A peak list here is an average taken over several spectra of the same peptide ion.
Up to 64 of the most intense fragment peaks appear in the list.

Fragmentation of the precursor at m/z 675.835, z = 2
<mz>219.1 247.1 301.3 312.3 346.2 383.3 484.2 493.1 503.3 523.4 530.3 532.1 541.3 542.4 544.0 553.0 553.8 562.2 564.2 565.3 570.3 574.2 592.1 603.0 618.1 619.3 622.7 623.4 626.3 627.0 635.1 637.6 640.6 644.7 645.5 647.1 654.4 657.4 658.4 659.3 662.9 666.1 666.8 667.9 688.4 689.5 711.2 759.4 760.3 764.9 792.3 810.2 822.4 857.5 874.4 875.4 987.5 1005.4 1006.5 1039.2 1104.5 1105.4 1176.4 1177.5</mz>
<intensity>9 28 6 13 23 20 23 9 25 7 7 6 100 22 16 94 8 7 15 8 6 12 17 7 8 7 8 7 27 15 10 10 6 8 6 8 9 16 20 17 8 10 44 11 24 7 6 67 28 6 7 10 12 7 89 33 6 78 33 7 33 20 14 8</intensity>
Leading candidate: VFVMDAFGTAHR, almost certain, 99%
PTMs: none
Formula: C61H91N17O16S
Calculated mass: 1349.6550 Da
Protein: Phosphoglycerate kinase (pgk, P0A799)
Location: 135-146
Order not shown by the fragments: none
Peak assignments: a2 (219.1), b2 (247.1), y2 (312.3), b3 (346.2), y3 (383.3), y4 (484.2), y9(2+) (503.3), y5-18 (523.4), y5 (541.3), y5 isotope (542.4), y10(2+) (553.0), a5 (564.2), b5-18 (574.2), y11(2+) (626.3), precursor-18(2+) (666.8), y6 (688.4), y6 isotope (689.5), y7 (759.4), y7 isotope (760.3), b7-18 (792.3), y8-17 (857.5), y8 (874.4), y8 isotope (875.4), y9-18 (987.5), y9 (1005.4), y9 isotope (1006.5), y10 (1104.5), y10 isotope (1105.4), b11 (1176.4), b11 isotope (1177.5)

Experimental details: The sample is from Escherichia coli. How were the ions fragmented? By CID. Expect fragment mass errors of up to 0.5 m/z.